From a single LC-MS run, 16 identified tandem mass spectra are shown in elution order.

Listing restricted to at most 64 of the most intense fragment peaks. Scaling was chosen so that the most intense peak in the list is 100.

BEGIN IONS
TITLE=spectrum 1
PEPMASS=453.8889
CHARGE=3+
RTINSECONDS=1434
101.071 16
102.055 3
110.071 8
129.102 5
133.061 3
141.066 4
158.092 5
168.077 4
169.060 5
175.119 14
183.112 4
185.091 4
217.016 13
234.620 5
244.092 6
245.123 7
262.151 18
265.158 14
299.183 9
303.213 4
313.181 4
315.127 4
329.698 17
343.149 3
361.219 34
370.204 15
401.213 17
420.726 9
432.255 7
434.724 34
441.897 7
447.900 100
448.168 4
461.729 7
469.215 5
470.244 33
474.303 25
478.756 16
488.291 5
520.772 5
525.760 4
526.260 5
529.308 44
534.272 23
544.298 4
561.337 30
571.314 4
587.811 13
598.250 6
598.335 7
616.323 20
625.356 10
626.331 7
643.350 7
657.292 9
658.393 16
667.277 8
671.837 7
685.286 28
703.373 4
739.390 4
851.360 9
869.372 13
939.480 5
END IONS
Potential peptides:
1. DQDQAVAEAERK (prob. 90%)
PTMs: none; Error: +1.7 ppm; Measured neutral mass: 1358.645 Da; Residues the ladder does not order: D1-Q2, D3-V6, A7-A9, R11-K12
Annotation: 101.071 (imm(Q)), 102.055 (imm(E)), 129.102 (y1-H2O+), 244.092 (b2+), 303.213 (y2+), 432.255 (y3+), 703.373 (y6+)
Probable co-eluting peptide: LRAFHNEAQVNPERK, 4+, precursor 452.99. Ions: 529.308 (y4+), 625.356 (b5+), 643.350 (y5+), 939.480 (b8+)

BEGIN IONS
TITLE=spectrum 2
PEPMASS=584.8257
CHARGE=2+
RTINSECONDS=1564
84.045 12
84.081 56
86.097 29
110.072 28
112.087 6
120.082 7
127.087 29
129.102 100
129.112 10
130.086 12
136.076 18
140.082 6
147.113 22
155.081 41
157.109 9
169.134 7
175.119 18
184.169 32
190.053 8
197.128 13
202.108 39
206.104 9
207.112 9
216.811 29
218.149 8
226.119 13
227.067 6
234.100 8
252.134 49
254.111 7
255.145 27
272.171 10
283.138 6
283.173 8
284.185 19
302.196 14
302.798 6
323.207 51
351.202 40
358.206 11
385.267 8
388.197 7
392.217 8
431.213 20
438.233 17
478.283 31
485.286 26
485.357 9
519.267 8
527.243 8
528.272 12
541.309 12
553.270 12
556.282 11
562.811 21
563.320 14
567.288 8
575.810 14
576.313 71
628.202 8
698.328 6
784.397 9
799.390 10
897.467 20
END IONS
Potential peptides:
1. RSSGPPTTIPR (prob. 90%)
PTMs: none; Error: +0.7 ppm; Measured neutral mass: 1167.637 Da; Residues the ladder does not order: R1-G4, P5-T8
Annotation: 86.097 (imm(L/I)), 112.087 (imm(R-NH3)), 129.112 (a1+), 157.109 (y1-H2O+), 175.119 (y1+), 255.145 (y2-NH3+), 272.171 (y2+), 283.138 (b6-NH3++), 388.197 (b4+), 575.810 (prec-H2O++), 576.313 (prec-NH3++), 784.397 (b8+), 897.467 (b9+)

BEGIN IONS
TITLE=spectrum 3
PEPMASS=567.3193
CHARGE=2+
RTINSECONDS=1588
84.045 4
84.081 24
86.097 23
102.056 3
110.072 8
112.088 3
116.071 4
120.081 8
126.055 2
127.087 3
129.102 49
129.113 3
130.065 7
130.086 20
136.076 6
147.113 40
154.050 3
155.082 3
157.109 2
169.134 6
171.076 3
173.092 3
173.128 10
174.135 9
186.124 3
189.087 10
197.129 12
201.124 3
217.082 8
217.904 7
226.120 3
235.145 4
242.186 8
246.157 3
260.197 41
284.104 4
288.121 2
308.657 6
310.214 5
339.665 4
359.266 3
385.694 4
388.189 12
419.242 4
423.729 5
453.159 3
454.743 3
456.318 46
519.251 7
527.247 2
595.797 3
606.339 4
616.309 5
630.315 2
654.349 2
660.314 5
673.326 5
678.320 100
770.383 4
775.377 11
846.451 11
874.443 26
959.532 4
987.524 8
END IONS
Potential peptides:
1. YVRGSDPVLK (prob. 99%)
PTMs: none; Error: -0.0 ppm; Measured neutral mass: 1132.624 Da; Residues the ladder does not order: Y1-R3, G4-D6
Annotation: 84.081 (imm(K-NH3)), 86.097 (imm(L/I)), 112.088 (imm(R-NH3)), 129.102 (y1-H2O+), 129.113 (imm(R)), 130.086 (y1-NH3+), 136.076 (imm(Y)), 147.113 (y1+), 169.134 (internal PV-CO), 197.129 (internal PV), 235.145 (a2+), 242.186 (y2-H2O+), 260.197 (y2+), 310.214 (internal PVL), 339.665 (b6++), 359.266 (y3+), 388.189 (b7++), 419.242 (b3+), 456.318 (y4+), 660.314 (b6-H2O+), 678.320 (b6+), 775.377 (b7+), 846.451 (a8+), 874.443 (b8+), 959.532 (a9+), 987.524 (b9+)

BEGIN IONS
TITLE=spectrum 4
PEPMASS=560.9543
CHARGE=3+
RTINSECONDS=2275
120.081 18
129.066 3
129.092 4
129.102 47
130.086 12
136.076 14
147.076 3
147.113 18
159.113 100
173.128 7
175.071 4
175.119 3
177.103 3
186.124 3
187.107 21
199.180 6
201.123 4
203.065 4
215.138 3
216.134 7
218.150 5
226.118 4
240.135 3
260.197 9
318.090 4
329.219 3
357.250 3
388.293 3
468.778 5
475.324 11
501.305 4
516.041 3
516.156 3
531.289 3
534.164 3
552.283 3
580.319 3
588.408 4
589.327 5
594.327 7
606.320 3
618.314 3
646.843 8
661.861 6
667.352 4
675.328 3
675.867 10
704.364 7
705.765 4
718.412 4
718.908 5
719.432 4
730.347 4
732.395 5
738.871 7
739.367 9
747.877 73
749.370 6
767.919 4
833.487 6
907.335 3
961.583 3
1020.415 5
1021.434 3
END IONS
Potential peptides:
1. SVSDDSEKNMISKLK (prob. 99%)
PTMs: none; Error: +0.6 ppm; Measured neutral mass: 1679.841 Da; Residues the ladder does not order: S1-V2, S6-E7, N9-M10
Annotation: 129.102 (y1-H2O+), 130.086 (y1-NH3+), 147.113 (y1+), 159.113 (a2+), 173.128 (internal IS-CO), 175.071 (internal SD-CO), 187.107 (b2+), 201.123 (internal IS), 203.065 (internal SD), 216.134 (internal SK), 260.197 (y2+), 318.090 (internal SDD), 329.219 (internal ISK), 388.293 (y3+), 475.324 (y4+), 588.408 (y5+), 589.327 (y10++), 646.843 (y11++), 704.364 (y12++), 738.871 (y13-H2O++), 739.367 (y13-NH3++), 747.877 (y13++), 833.487 (y7+), 961.583 (y8+)

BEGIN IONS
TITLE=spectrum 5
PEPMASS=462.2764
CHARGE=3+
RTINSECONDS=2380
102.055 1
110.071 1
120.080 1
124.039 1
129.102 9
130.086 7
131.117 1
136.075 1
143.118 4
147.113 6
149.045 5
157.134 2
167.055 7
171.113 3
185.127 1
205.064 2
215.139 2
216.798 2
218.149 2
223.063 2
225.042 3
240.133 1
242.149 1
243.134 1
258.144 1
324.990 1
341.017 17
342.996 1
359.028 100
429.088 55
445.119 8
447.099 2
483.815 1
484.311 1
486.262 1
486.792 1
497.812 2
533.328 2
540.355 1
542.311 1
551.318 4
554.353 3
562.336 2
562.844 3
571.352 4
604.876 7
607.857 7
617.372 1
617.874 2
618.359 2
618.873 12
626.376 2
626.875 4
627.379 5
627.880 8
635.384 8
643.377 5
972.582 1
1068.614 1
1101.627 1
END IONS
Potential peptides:
1. VALEEVERLKAK (prob. 90%)
PTMs: none; Error: -0.9 ppm; Measured neutral mass: 1383.807 Da; Residues the ladder does not order: E5-K10
Annotation: 102.055 (imm(E)), 129.102 (y1-H2O+), 130.086 (y1-NH3+), 143.118 (a2+), 147.113 (y1+), 171.113 (b2+), 218.149 (y2+), 486.792 (y8++), 542.311 (y9-H2O++), 551.318 (y9++), 607.857 (y10++), 643.377 (y11++), 972.582 (y8+), 1101.627 (y9+)

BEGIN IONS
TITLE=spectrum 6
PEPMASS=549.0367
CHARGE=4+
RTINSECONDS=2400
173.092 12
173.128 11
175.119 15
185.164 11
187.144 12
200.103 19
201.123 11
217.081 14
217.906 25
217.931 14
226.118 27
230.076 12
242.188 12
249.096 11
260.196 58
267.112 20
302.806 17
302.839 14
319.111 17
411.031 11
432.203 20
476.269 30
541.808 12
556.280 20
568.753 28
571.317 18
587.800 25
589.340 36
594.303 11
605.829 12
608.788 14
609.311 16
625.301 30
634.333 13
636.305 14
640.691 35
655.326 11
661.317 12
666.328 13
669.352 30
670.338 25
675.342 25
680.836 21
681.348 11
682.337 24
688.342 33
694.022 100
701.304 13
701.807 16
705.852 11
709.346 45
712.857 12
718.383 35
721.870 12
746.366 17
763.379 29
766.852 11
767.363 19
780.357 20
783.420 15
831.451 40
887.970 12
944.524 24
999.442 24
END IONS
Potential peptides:
1. LGLRNDNAEEHLLEAENKK (prob. 90%)
PTMs: none; Error: -0.4 ppm; Measured neutral mass: 2192.118 Da; Residues the ladder does not order: G2-N7, E10-H11, A15-K19
Annotation: 571.317 (y5-H2O+), 589.340 (y5+), 605.829 (y10++), 625.301 (b11++), 670.338 (y11++), 694.022 (y18+++), 705.852 (y12++), 718.383 (y6+), 783.420 (b7+), 831.451 (y7+), 944.524 (y8+)

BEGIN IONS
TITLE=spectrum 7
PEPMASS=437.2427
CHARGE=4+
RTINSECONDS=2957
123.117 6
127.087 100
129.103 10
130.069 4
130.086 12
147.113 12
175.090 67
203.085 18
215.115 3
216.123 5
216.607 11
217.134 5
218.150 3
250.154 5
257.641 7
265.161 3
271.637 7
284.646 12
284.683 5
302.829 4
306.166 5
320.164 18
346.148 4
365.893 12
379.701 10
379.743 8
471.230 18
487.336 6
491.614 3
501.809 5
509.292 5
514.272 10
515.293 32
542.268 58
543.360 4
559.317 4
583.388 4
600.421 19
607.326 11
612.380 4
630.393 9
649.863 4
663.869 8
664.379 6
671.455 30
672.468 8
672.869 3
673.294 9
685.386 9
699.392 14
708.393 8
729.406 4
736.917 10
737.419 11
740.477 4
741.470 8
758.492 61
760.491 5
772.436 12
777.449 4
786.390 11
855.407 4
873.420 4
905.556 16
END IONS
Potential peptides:
1. AMAGARDAPFSALRIAK (prob. 99%)
PTMs: none; Error: +0.6 ppm; Measured neutral mass: 1744.942 Da; Residues the ladder does not order: A1-M2, G4-A8, R14-I15
Annotation: 129.103 (y1-H2O+), 130.086 (y1-NH3+), 147.113 (y1+), 175.090 (a2+), 203.085 (b2+), 218.150 (y2+), 379.743 (y7++), 487.336 (y4+), 491.614 (y14+++), 501.809 (y9++), 515.293 (y15+++), 583.388 (y5-NH3+), 600.421 (y5+), 664.379 (y12-NH3++), 671.455 (y6+), 736.917 (y14++), 737.419 (y14++ 13C), 740.477 (y7-H2O+), 758.492 (y7+), 772.436 (y15++), 905.556 (y8+)

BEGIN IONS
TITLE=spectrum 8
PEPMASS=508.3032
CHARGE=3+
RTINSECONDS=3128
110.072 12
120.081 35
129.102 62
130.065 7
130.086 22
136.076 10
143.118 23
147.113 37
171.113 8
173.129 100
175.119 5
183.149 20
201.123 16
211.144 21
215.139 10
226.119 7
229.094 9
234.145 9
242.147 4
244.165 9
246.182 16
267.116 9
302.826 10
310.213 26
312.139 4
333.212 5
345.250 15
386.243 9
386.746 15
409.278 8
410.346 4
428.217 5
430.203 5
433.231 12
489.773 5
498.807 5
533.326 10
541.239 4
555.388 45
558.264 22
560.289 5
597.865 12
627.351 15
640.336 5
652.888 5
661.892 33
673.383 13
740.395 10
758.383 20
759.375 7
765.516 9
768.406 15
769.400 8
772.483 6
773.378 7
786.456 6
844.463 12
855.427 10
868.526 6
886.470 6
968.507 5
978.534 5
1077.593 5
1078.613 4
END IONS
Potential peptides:
1. SLQGRTDPIPIVVK (prob. 99%)
PTMs: none; Error: -0.1 ppm; Measured neutral mass: 1521.888 Da; Residues the ladder does not order: S1-L2, G4-D7, P10-I11
Annotation: 129.102 (y1-H2O+), 130.086 (y1-NH3+), 147.113 (y1+), 173.129 (y3++), 201.123 (b2+), 246.182 (y2+), 310.213 (internal PIV), 345.250 (y3+), 409.278 (internal PIVV), 428.217 (b8++), 430.203 (internal GRTD), 555.388 (y5+), 597.865 (y11++), 652.888 (y12-H2O++), 661.892 (y12++), 758.383 (b7+), 765.516 (y7+), 855.427 (b8+), 968.507 (b9+)

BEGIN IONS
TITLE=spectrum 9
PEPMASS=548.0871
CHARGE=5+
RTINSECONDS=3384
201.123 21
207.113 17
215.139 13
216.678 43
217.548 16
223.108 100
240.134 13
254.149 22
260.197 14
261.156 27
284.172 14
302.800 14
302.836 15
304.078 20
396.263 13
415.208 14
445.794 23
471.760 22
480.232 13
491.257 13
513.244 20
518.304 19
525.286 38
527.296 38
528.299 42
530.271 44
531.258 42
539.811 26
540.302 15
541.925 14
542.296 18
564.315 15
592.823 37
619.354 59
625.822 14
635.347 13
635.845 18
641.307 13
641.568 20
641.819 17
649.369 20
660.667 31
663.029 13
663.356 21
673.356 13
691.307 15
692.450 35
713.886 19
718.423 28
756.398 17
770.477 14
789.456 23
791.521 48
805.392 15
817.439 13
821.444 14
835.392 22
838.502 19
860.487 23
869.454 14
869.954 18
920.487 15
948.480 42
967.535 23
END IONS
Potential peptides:
1. SYENQKPPFDAKNPFLAAVTTNRK (prob. 90%)
PTMs: none; Error: -1.5 ppm; Measured neutral mass: 2735.399 Da; Residues the ladder does not order: S1-K6, P7-L16, T21-K24
Annotation: 223.108 (a2+), 518.304 (y4+), 619.354 (y5+), 663.029 (y18+++), 718.423 (y6+), 789.456 (y7+), 860.487 (y8+)

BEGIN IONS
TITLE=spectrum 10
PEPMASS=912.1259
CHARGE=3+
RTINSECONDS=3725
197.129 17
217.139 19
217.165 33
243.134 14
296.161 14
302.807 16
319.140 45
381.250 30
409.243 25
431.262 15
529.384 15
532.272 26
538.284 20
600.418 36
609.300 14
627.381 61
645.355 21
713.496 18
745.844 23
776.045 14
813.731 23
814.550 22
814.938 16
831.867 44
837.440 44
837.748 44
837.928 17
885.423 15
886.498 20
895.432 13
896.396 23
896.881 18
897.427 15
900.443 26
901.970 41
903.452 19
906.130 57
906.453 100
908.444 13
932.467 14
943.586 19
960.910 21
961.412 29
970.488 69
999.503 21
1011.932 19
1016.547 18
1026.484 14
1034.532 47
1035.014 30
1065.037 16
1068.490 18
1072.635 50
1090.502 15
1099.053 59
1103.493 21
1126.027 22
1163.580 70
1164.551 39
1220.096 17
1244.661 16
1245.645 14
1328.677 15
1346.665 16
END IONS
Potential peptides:
1. [-17.0265]-QLALEEQHEREGSGDEETLALLKR (prob. 99%)
PTMs: cyclisation to pyroglutamate on the N-terminus; Error: -0.4 ppm; Measured neutral mass: 2733.356 Da; Residues the ladder does not order: Q1-A3, E11-S13, G14-D15, L21-R24
Annotation: 197.129 (a2+), 243.134 (internal LE), 296.161 (b3+), 381.250 (a4+), 409.243 (b4+), 529.384 (y4+), 538.284 (b5+), 600.418 (y5+), 609.300 (b10++), 713.496 (y6+), 745.844 (b13++), 814.550 (y7+), 831.867 (b15++), 837.440 (y15++), 896.396 (b16++), 901.970 (y16++), 906.130 (prec-H2O+++), 906.453 (prec-NH3+++), 943.586 (y8+), 960.910 (b17++), 961.412 (b17++ 13C), 970.488 (y17++), 1034.532 (y18++), 1072.635 (y9+), 1099.053 (y19++), 1103.493 (b20++), 1163.580 (y20++), 1220.096 (y21++), 1244.661 (y11+)

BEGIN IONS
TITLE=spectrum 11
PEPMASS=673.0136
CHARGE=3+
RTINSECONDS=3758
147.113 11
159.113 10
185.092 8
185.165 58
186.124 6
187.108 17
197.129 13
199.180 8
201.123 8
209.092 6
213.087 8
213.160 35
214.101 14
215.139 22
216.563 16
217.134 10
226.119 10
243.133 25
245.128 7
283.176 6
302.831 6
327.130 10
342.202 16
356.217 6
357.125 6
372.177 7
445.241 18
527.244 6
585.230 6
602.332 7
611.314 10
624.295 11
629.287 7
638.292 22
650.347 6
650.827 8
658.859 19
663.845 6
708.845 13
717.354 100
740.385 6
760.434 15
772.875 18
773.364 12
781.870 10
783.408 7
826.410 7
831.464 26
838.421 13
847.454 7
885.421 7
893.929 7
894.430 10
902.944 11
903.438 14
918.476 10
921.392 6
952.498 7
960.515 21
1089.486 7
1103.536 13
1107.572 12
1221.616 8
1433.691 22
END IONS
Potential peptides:
1. VLELEPDNFEATNELRK (prob. 99%)
PTMs: none; Error: +1.3 ppm; Measured neutral mass: 2016.019 Da; Residues the ladder does not order: V1-L2, P6-D7, T12-R16
Annotation: 147.113 (y1+), 185.092 (internal PD-CO), 185.165 (a2+), 213.087 (internal PD), 213.160 (b2+), 215.139 (internal LE-CO), 243.133 (internal LE), 327.130 (internal PDN), 342.202 (b3+), 356.217 (internal LEL), 372.177 (internal ELE), 611.314 (y10++), 708.845 (y12-NH3++), 717.354 (y12++), 760.434 (y6+), 772.875 (y13-H2O++), 773.364 (y13-NH3++), 781.870 (y13++), 831.464 (y7+), 838.421 (y14++), 893.929 (y15-H2O++), 894.430 (y15-NH3++), 902.944 (y15++), 960.515 (y8+), 1107.572 (y9+), 1221.616 (y10+), 1433.691 (y12+)

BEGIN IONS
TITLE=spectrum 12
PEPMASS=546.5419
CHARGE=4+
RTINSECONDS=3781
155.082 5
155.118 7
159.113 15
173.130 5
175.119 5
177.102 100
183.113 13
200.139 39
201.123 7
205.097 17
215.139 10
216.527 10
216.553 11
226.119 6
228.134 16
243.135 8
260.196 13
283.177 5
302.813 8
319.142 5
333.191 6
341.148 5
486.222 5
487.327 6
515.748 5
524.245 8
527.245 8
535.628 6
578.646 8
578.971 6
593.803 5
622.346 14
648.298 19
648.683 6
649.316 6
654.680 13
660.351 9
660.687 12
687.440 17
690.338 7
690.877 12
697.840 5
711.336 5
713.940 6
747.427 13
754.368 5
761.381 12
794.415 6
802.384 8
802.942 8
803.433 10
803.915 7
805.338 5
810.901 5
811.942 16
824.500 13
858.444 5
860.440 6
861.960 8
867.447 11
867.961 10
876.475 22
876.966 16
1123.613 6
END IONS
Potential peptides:
1. GFNLEELEKNNAHSIQVLK (prob. 99%)
PTMs: none; Error: +0.1 ppm; Measured neutral mass: 2182.138 Da; Residues the ladder does not order: G1-F2, E8-K9, N10-A12, S14-I15, Q16-V17, L18-K19
Annotation: 173.130 (internal SI-CO), 177.102 (a2+), 183.113 (internal SI-H2O), 200.139 (internal NL-CO), 201.123 (internal SI), 205.097 (b2+), 215.139 (internal LE-CO), 228.134 (internal NL), 243.135 (internal LE), 260.196 (y2+), 319.142 (b3+), 486.222 (internal NLEE), 487.327 (y4+), 622.346 (y16+++), 660.351 (y17+++), 660.687 (y17+++ 13C), 687.440 (y6+), 690.877 (y12++), 747.427 (y13++), 802.942 (y14-H2O++), 803.433 (y14-NH3++), 811.942 (y14++), 824.500 (y7+), 867.447 (y15-H2O++), 867.961 (y15-NH3++), 876.475 (y15++), 1123.613 (y10+)

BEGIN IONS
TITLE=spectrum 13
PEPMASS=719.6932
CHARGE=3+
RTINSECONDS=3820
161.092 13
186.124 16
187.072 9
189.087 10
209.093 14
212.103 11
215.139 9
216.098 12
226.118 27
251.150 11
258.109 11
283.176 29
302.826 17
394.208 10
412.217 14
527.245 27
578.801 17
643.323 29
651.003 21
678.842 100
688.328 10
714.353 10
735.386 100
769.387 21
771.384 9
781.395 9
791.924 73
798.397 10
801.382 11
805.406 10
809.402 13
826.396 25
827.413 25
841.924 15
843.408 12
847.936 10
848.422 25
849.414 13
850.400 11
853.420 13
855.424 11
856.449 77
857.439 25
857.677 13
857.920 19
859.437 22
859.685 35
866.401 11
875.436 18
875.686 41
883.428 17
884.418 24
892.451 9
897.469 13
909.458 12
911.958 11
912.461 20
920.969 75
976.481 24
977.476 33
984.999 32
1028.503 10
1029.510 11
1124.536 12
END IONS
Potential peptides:
1. TSQEELLAEMVQGQNRAPR (prob. 99%)
PTMs: none; Error: -3.1 ppm; Measured neutral mass: 2156.058 Da; Residues the ladder does not order: M10-R19
Annotation: 161.092 (a2+), 189.087 (b2+), 216.098 (internal SQ), 258.109 (internal QE), 578.801 (y10++), 643.323 (y11++), 678.842 (y12++), 735.386 (y13++), 791.924 (y14++), 847.936 (y15-NH3++), 856.449 (y15++), 909.458 (y8-NH3+), 911.958 (y16-H2O++), 912.461 (y16-NH3++), 920.969 (y16++), 976.481 (y17-NH3++), 984.999 (y17++), 1028.503 (y18++)

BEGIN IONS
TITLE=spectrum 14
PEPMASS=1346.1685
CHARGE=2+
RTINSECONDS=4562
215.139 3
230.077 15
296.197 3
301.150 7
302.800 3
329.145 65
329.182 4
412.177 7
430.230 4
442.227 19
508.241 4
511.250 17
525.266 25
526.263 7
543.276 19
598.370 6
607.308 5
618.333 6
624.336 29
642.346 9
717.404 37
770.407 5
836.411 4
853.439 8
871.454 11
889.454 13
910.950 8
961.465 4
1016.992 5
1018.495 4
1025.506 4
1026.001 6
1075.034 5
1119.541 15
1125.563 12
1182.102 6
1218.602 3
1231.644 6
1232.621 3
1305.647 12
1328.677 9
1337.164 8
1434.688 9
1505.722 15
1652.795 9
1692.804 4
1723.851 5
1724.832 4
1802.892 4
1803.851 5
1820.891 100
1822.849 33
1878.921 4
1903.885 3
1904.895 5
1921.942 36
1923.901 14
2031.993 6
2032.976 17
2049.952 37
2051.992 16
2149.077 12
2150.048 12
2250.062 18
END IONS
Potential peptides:
1. NDVITVQTPAFAESVTEGDVRWEK (prob. 99%)
PTMs: none; Error: +1.4 ppm; Measured neutral mass: 2690.322 Da; Residues the ladder does not order: N1-D2, G18-D19, R21-K24
Annotation: 215.139 (internal IT), 230.077 (b2+), 301.150 (a3+), 329.145 (b3+), 329.182 (internal TVQ), 430.230 (internal TVQT), 442.227 (b4+), 525.266 (b5-H2O+), 543.276 (b5+), 618.333 (y4+), 624.336 (b6-H2O+), 642.346 (b6+), 717.404 (y5+), 770.407 (b7+), 853.439 (b8-H2O+), 871.454 (b8+), 889.454 (y7+), 910.950 (y16++), 961.465 (y17++), 1016.992 (y18-NH3++), 1018.495 (y8+), 1025.506 (y18++), 1026.001 (y18++ 13C), 1075.034 (y19++), 1119.541 (y9+), 1125.563 (y20++), 1182.102 (y21++), 1218.602 (y10+), 1231.644 (y22++), 1305.647 (y11+), 1337.164 (prec-H2O++), 1434.688 (y12+), 1505.722 (y13+), 1652.795 (y14+), 1723.851 (y15+), 1802.892 (b17+), 1803.851 (y16-NH3+), 1820.891 (y16+), 1903.885 (y17-H2O+), 1904.895 (y17-NH3+), 1921.942 (y17+), 2031.993 (y18-H2O+), 2032.976 (y18-NH3+), 2049.952 (y18+), 2149.077 (y19+), 2250.062 (y20+)

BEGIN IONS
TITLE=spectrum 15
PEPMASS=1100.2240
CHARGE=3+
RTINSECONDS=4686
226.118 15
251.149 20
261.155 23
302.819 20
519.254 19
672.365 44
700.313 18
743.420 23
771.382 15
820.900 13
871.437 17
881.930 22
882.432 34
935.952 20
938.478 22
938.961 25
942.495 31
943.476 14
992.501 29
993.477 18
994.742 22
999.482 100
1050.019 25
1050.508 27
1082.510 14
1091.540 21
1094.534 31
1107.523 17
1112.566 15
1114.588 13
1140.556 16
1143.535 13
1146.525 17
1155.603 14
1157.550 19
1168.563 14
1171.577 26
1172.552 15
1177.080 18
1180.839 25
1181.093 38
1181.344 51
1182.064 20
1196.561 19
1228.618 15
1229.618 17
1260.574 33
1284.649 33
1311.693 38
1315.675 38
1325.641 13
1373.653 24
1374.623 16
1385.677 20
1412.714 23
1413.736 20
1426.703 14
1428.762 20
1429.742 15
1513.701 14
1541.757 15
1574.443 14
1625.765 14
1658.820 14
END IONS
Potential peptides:
1. TDKPRLEDKDDLDVTELSNEELLDQLVR (prob. 90%)
PTMs: none; Error: -2.3 ppm; Measured neutral mass: 3297.650 Da; Residues the ladder does not order: T1-L12, S18-E20, E21-R28
Annotation: 771.382 (b13++), 820.900 (b14++), 871.437 (b15++), 935.952 (b16++), 992.501 (b17++), 1094.534 (prec-NH3+++), 1157.550 (b20++), 1315.675 (y11+), 1426.703 (b12+), 1428.762 (y12+), 1541.757 (b13+)

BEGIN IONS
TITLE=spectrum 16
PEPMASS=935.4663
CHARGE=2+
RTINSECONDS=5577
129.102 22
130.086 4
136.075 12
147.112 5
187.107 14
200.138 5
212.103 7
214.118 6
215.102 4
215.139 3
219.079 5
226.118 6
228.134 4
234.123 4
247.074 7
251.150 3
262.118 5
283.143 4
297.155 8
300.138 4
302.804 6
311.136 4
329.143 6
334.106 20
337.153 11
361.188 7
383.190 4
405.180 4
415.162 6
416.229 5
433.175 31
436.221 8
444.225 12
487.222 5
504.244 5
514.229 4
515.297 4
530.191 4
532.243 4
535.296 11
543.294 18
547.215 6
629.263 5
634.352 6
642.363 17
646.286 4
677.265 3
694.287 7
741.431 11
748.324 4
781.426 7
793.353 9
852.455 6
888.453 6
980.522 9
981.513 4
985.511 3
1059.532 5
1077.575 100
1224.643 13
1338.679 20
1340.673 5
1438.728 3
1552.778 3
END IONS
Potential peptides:
1. VSMDVNFPGAAFVVVSCK (prob. 99%)
PTMs: none; Error: +0.8 ppm; Measured neutral mass: 1868.918 Da; Residues the ladder does not order: V1-S2, G9-A10, S16-C17
Annotation: 129.102 (y1-H2O+), 130.086 (y1-NH3+), 147.112 (y1+), 187.107 (b2+), 214.118 (internal VN), 215.102 (internal DV), 219.079 (internal SM), 226.118 (internal PGA), 234.123 (internal NF-CO), 247.074 (internal MD), 262.118 (internal NF), 297.155 (internal PGAA), 300.138 (b3-H2O+), 329.143 (internal DVN), 334.106 (internal SMD), 337.153 (y3+), 361.188 (internal VNF), 405.180 (a4+), 415.162 (b4-H2O+), 433.175 (b4+), 436.221 (y4+), 444.225 (internal PGAAF), 504.244 (a5+), 514.229 (b5-H2O+), 532.243 (b5+), 543.294 (internal PGAAFV), 629.263 (b6-NH3+), 634.352 (y6+), 646.286 (b6+), 781.426 (y7+), 793.353 (b7+), 852.455 (y8+), 980.522 (y10+), 1077.575 (y11+), 1224.643 (y12+), 1338.679 (y13+), 1552.778 (y15+)

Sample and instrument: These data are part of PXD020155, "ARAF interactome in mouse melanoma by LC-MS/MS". Source species: Mus musculus. Conditions of this sample: strain: NRAS-mutated mouse melanoma cells; material: cultured melanoma cells; medium: HAM F-12 with 10% fetal bovine serum; extract: anti-ARAF immunoprecipitation, on-bead tryptic digest. Peptides were produced with trypsin as the protease. These are HCD spectra acquired on Q Exactive HF-X.